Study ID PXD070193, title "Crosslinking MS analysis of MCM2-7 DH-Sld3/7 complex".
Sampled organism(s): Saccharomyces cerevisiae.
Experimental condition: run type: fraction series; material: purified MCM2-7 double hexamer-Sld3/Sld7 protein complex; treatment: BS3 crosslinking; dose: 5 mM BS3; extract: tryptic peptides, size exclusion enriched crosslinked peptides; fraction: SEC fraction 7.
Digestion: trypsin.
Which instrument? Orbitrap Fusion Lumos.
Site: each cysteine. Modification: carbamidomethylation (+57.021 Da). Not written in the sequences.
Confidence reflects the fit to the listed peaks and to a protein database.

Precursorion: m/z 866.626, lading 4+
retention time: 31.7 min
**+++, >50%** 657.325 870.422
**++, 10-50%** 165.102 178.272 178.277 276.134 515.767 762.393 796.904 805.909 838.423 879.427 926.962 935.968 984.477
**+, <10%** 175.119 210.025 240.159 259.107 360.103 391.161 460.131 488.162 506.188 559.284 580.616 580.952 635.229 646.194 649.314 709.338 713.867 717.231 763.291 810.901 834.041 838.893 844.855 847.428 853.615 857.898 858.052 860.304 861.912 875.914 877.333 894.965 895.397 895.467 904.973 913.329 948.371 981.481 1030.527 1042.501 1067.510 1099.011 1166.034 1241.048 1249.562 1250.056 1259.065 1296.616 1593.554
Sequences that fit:
- FQDDEQNAGEDDNDIM[Oxidation]SPLPADEEAELQRR (high, 99%)
Calculated monoisotopic mass: 3462.4754 Da
Intensity explained: 65%
Bond coverage: 15 of 29
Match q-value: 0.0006
Source protein: DNA replication licensing factor MCM3 (MCM3, P24279)
Position in protein: 808-837
Organism: Saccharomyces cerevisiae
Measured neutral mass: 3462.475 Da
Peak annotations:
mz,ion
175.119,y1
259.107,b2-NH3
276.134,b2
360.103,internal-DDE
391.161,b3
460.131,internal-DDND
488.162,internal-QDDE
506.188,b4
515.767,y8(2+)
635.229,b5
657.325,y11(2+)
713.867,y12(2+)
762.393,y13(2+)
763.291,b6
796.904,y14-H2O(2+)
805.909,y14(2+)
847.428,y15-CH4SO(2+)
860.304,b7-NH3
870.422,y15-H2O(2+)
877.333,b7
879.427,y15(2+)
926.962,y16-H2O(2+)
935.968,y16(2+)
948.371,b8
984.477,y17-H2O(2+)
1030.527,y8
1099.011,y19-H2O(2+)
1249.562,y22-H2O(2+)
1250.056,y22-NH3(2+)
1296.616,y11-NH3
1593.554,b14